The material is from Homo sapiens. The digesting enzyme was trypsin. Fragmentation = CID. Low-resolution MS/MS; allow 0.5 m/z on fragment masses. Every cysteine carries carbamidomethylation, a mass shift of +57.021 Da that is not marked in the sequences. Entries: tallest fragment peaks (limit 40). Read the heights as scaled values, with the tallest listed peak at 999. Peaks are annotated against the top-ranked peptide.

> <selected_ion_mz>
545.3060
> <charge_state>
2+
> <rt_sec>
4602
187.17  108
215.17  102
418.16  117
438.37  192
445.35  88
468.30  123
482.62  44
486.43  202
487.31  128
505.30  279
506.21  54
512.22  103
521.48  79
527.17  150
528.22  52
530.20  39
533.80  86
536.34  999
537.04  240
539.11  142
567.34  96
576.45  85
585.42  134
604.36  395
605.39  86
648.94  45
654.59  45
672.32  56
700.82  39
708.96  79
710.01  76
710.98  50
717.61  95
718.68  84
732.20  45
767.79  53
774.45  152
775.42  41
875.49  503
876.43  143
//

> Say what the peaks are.
418.16 = y3; 505.30 = y4; 604.36 = y5; 774.45 = y7; 875.49 = y8; 438.37 = y8^2+; 215.17 = b2; 486.43 = b5; 585.42 = b6; 672.32 = b7; 468.30 = b5-H2O; 567.34 = b6-H2O; 187.17 = a2; 536.34 = precursor-H2O^2+; 506.21 = y4 iso1; 605.39 = y5 iso1; 775.42 = y7 iso1; 876.43 = y8 iso1

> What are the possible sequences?
TLTGIVSWGR - 0.99

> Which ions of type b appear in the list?
b2, b5, b6 and b7.

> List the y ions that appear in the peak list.
y3, y4, y5, y7 and y8.